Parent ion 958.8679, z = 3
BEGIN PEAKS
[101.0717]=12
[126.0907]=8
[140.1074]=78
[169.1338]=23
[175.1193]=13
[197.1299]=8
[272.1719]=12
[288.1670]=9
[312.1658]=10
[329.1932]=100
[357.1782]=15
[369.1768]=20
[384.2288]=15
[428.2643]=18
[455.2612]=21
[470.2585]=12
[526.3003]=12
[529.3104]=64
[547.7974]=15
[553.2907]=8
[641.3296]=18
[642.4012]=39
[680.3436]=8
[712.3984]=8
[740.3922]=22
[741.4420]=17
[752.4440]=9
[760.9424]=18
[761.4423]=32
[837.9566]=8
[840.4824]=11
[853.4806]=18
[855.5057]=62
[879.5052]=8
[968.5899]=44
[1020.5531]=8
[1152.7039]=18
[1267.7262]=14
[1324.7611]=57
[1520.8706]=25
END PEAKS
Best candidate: AAQK[Propionyl]ADVLTTGAGNPVGDK[Propionyl]LNVITVGPR
Chance of being right: 90%
Formula: C125H212N36O41
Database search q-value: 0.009
Protein: Catalase (CAT, P04040)
Location: 20-47
Fragment ions:
101.0717,Imm-Q
169.1338,int(PV-CO)
175.1193,y1
197.1299,int(PV)
272.1719,y2
312.1658,y3-NH3
329.1932,y3
357.1782,int(GDK[Propionyl])
369.1768,int(PVGD)
428.2643,y4
455.2612,b4
470.2585,int(K[Propionyl]ADV)
526.3003,b5
529.3104,y5
547.7974,b11-H2O 2+
641.3296,b6
642.4012,y6
712.3984,a7
740.3922,b7
760.9424,y14 2+
761.4423,y14 2+ 13C
837.9566,y16-NH3 2+
853.4806,b8
855.5057,y8
968.5899,y9
1152.7039,y10
1267.7262,y11
1324.7611,y12
1520.8706,y14

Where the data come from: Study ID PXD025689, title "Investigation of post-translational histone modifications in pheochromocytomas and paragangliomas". The biological material was derived from Homo sapiens. The sample: extract: histone enrichment, propionylation and phenyl isocyanate derivatisation. Proteins were proteolysed with trypsin. Analysis was carried out on Q Exactive HF.